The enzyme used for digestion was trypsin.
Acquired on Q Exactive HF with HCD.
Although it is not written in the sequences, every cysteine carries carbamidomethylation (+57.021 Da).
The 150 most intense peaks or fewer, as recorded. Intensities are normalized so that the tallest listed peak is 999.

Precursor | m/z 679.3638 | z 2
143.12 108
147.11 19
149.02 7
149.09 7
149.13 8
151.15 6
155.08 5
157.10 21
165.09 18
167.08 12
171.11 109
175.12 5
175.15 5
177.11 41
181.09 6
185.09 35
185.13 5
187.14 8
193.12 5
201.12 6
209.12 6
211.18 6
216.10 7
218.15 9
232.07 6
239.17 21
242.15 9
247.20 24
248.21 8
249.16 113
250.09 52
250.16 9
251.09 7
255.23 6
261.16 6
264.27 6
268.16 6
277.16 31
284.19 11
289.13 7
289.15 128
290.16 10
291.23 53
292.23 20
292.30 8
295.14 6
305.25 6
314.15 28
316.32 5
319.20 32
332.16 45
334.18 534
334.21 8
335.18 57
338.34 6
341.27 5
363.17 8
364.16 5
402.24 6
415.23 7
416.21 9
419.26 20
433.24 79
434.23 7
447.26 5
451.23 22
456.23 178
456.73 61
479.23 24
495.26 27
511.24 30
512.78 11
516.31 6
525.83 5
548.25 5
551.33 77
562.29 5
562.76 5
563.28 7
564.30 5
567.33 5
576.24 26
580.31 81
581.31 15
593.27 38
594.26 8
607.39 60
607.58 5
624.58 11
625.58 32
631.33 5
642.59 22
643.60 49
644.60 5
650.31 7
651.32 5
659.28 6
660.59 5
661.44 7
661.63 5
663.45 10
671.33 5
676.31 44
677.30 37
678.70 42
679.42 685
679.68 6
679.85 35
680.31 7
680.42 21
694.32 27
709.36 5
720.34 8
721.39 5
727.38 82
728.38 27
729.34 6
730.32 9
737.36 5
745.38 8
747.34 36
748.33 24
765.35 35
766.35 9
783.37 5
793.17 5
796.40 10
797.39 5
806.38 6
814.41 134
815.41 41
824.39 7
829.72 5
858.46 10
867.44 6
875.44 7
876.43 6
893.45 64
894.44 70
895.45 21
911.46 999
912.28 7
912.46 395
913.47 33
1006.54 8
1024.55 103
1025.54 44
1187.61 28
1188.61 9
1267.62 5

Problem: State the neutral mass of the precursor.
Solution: The m/z less the proton mass (1.00728), all multiplied by 2, is 1356.713 Da.

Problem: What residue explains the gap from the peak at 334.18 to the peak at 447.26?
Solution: The residue mass of leucine or isoleucine (L/I) is 113.08, which matches the gap of 113.08.

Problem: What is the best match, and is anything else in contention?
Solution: GLYLPSFFNTAK
Probability: 99%

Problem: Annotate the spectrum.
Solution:
* 143.12 = a2
* 147.11 = y1
* 157.10 = internal PS-CO
* 167.08 = internal PS-H2O
* 171.11 = b2
* 185.09 = internal PS
* 201.12 = y2-NH3
* 216.10 = internal NT
* 218.15 = y2
* 249.16 = internal LY-CO
* 250.16 = internal LY-CO 13C
* 277.16 = internal LY
* 295.14 = internal FF
* 314.15 = internal PSF-H2O
* 319.20 = y3
* 332.16 = internal PSF
* 334.18 = b3
* 335.18 = b3 13C
* 363.17 = internal FNT
* 415.23 = y4-H2O
* 416.21 = y4-NH3
* 433.24 = y4
* 447.26 = b4
* 456.23 = y8(2+)
* 456.73 = y8(2+) 13C
* 479.23 = internal PSFF
* 512.78 = y9(2+)
* 562.29 = y5-H2O
* 563.28 = y5-NH3
* 580.31 = y5
* 581.31 = y5 13C
* 593.27 = internal PSFFN
* 694.32 = internal PSFFNT
* 709.36 = y6-H2O
* 727.38 = y6
* 728.38 = y6 13C
* 796.40 = y7-H2O
* 797.39 = y7-NH3
* 814.41 = y7
* 815.41 = y7 13C
* 893.45 = y8-H2O
* 894.44 = y8-NH3
* 895.45 = y8-NH3 13C
* 911.46 = y8
* 912.46 = y8 13C
* 913.47 = y8 13C2
* 1006.54 = y9-H2O
* 1024.55 = y9
* 1025.54 = y9 13C
* 1187.61 = y10
* 1188.61 = y10 13C

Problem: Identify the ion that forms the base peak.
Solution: Identity of m/z 911.46: y8 - the last 8 residues (PSFFNTAK), charge 1+.

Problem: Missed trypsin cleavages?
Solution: Zero missed sites.

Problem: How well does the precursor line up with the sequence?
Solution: The expected m/z is 679.3612, making the error +3.9 ppm.